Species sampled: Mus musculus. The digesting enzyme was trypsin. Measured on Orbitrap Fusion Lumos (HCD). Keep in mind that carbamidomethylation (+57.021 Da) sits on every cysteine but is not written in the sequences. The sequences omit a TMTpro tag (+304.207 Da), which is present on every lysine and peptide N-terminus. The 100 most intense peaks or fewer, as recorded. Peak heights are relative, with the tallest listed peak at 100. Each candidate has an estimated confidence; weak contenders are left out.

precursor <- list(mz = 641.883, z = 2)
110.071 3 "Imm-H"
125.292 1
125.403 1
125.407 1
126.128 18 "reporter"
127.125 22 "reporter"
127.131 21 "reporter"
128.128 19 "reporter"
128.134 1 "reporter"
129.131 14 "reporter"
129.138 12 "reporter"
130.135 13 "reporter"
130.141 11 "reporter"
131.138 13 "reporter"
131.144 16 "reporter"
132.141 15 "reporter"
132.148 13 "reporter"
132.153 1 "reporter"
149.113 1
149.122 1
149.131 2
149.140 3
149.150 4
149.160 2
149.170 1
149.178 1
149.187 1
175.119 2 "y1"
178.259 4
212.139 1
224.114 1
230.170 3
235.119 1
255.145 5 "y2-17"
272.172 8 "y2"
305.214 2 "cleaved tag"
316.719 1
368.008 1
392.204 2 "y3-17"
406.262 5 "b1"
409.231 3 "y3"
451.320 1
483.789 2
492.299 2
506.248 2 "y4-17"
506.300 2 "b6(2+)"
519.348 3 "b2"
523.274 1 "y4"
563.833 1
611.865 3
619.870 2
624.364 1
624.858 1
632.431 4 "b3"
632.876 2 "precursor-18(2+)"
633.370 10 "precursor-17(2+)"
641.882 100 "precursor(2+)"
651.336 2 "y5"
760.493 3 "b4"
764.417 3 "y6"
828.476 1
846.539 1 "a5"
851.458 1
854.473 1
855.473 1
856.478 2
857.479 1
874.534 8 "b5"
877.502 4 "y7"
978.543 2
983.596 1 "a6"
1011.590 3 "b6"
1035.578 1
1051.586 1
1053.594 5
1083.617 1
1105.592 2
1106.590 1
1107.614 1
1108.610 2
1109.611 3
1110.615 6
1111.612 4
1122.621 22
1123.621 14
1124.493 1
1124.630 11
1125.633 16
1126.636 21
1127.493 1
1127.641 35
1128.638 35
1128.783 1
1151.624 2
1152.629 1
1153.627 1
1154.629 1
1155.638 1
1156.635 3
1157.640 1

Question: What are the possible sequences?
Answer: TLLQNHPR
Match confidence: 99%

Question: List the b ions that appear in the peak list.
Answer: b1, b2, b3, b4, b5 and b6.

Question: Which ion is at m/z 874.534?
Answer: The peak at m/z 874.534 belongs to b5, i.e. the first 5 residues (TLLQN), charge 1+.

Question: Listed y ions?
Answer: y1, y2, y3, y4, y5, y6 and y7.

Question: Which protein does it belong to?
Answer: Carnitine O-acetyltransferase (Crat, P47934), residues 616 to 623.